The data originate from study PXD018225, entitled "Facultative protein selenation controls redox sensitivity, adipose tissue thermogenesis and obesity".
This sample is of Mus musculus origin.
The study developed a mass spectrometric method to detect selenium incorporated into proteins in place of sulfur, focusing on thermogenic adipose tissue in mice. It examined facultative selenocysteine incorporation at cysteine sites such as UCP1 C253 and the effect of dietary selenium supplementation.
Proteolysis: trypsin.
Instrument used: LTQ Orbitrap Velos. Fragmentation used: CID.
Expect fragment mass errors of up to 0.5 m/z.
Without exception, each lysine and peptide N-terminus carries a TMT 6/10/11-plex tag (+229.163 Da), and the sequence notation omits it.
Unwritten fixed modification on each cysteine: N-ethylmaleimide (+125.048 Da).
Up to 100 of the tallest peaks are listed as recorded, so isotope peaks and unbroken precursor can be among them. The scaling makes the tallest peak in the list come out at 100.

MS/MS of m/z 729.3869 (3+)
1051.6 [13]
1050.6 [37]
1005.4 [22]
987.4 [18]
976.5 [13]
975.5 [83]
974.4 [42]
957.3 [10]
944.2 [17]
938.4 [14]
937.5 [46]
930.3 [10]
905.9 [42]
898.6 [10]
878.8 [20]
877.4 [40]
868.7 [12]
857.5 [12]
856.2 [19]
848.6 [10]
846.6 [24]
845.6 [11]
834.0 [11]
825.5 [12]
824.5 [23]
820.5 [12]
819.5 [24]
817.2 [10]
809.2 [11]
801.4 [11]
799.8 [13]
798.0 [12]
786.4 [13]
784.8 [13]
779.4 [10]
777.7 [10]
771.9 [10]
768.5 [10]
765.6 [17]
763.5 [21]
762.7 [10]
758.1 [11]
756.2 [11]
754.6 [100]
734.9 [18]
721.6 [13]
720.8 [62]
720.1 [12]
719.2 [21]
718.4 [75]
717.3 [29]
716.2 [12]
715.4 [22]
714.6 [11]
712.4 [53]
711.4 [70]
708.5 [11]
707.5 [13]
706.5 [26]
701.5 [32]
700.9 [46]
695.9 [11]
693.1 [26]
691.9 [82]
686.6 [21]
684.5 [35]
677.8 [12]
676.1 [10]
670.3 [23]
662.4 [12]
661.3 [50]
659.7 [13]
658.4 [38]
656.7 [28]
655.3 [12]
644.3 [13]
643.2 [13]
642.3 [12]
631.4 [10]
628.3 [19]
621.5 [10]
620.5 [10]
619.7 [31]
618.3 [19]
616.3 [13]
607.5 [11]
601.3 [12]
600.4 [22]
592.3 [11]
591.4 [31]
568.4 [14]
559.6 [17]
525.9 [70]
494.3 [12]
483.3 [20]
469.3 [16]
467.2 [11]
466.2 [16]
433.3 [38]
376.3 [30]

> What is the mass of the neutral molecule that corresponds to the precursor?
The expression (m/z − 1.00728) × 3 evaluates to 2185.139 Da.

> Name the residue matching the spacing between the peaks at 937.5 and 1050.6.
The difference is 113.1, which corresponds to leucine or isoleucine (L/I), residue mass 113.1.

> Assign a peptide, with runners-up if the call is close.
CGIPVIIMGETGCGK
Conf.: very strong, 99%
Alternatives: -

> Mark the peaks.
y1 376.3, y2 433.3, y3 661.3, y4 718.4, y5 819.5, y7 1005.4, b3 628.3, b5 824.5, b6 937.5, b7 1050.6, b7++ 525.9, b8++ 591.4, b9++ 619.7, b10++ 684.5, b11++ 734.9, b12++ 763.5, b13++ 877.4, b14++ 905.9, y5-H2O 801.4, b12-H2O++ 754.6, y3 M+1 662.4, y4 M+1 719.2, y5 M+1 820.5, b5 M+1 825.5, b6 M+1 938.4, b7 M+1 1051.6

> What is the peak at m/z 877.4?
mz=877.4; ion=b13++; description=the first 13 residues (CGIPVIIMGETGC), charge 2+